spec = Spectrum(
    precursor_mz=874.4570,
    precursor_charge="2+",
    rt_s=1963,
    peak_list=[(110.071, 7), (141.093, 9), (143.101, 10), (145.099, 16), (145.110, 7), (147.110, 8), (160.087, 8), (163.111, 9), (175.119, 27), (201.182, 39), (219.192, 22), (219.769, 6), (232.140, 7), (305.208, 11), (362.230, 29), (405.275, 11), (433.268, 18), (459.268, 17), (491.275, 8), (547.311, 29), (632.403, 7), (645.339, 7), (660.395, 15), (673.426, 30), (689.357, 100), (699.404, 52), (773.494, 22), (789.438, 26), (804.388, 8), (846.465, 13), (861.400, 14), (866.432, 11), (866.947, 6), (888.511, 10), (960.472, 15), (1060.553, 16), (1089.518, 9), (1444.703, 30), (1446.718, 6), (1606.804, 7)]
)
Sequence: [+304.2054]-GANLEVGNTENLGR (probable)
Elemental formula: C65[13C]7H122N23[15N]O26
Precursor error: -9.9 ppm
Bonds covered: 10 of 13
Protein's organism: Penaeus vannamei
Order not shown by the fragments: G7-N8, T9-E10, N11-L12
Matched peaks: 689.357 y6+; 547.311 b3+; 362.230 b1+; 175.119 y1+; 789.438 b5+; 433.268 b2+; 459.268 y4+; 660.395 b4+; 405.275 a2+; 888.511 b6+; 232.140 y2+; 632.403 a4+

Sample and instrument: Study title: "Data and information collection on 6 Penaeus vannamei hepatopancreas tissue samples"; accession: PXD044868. The sample under study is from Penaeus vannamei. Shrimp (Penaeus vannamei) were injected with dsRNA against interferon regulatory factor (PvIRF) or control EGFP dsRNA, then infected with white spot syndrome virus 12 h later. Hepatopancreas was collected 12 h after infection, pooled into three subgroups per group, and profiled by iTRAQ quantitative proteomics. Proteins were subjected to digestion with trypsin. For these measurements the instrument was Q Exactive HF.